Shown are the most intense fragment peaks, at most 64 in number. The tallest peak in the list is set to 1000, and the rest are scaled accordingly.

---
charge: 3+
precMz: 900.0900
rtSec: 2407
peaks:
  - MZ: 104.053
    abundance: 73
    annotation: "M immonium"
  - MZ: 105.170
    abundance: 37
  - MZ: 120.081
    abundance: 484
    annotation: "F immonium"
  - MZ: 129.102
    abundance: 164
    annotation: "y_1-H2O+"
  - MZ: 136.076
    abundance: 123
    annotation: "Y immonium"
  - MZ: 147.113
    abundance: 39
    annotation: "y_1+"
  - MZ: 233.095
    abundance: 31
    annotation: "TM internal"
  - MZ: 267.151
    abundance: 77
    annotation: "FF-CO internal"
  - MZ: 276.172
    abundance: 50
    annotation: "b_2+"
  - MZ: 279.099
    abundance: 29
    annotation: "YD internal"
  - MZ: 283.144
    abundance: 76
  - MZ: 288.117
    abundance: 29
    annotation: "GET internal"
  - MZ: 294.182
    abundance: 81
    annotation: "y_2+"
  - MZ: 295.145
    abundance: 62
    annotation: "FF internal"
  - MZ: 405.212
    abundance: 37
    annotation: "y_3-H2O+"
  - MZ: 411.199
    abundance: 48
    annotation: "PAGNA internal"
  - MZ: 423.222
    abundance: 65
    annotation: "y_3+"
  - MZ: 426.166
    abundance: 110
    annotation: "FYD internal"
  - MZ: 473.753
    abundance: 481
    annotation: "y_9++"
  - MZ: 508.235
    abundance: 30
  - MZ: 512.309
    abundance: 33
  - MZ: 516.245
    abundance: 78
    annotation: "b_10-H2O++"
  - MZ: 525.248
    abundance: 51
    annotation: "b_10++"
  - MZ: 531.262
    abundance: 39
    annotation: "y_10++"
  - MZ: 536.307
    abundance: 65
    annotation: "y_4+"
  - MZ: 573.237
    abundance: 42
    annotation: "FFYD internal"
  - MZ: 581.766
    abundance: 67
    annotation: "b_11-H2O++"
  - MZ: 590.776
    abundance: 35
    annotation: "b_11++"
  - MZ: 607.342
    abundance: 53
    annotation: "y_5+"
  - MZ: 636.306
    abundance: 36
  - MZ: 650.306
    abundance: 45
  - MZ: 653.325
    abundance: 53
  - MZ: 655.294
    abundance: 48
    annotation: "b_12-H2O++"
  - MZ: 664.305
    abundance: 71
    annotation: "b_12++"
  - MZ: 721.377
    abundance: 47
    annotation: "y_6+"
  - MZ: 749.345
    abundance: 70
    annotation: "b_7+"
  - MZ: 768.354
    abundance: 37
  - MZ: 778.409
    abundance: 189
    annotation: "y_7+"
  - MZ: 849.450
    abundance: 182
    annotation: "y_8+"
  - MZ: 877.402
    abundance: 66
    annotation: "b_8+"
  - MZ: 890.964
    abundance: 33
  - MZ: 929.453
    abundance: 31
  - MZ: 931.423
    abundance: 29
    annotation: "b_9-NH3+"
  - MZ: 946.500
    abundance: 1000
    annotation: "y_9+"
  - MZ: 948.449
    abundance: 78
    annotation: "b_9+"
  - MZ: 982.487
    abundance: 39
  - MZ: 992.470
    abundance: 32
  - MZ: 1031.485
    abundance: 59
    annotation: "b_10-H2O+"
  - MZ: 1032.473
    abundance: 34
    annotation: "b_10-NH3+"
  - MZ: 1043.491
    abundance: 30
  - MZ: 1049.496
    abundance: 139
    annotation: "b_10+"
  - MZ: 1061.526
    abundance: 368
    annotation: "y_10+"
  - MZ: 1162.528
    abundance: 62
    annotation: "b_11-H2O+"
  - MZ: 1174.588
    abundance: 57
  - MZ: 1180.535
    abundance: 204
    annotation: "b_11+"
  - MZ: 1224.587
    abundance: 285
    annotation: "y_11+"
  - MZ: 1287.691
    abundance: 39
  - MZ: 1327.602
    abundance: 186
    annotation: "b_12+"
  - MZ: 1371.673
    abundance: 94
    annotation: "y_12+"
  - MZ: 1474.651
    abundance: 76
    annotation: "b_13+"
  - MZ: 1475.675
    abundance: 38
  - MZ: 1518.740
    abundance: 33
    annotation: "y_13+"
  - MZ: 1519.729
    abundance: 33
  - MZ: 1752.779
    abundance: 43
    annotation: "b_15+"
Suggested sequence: FKGETGEQATMFFYDPAGNALEFK
ID confidence: 99%
Modified residues: none; Chemical formula: C124H176N28O38S; Cleavages seen: 18 of 23; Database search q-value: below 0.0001; Protein: Glyoxalase/bleomycin resistance protein/dioxygenase (Celly_2196, F0RF42); Protein positions: 108-131; Organism: Cellulophaga lytica; Order not fixed by the main ion series: F1-K2, G3-E7

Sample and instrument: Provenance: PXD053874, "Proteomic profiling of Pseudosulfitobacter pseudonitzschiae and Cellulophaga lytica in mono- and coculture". The study's record names Cellulophaga lytica and Pseudosulfitobacter pseudonitzschiae. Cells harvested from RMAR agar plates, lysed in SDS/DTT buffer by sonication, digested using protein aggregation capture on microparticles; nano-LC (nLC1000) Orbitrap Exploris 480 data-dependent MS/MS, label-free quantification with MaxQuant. Sample conditions: material: cells from agar colonies; medium: RMAR agar (1.2% agar). The enzyme used for digestion was trypsin. Acquisition details: instrument Orbitrap Exploris 480, fragmentation HCD.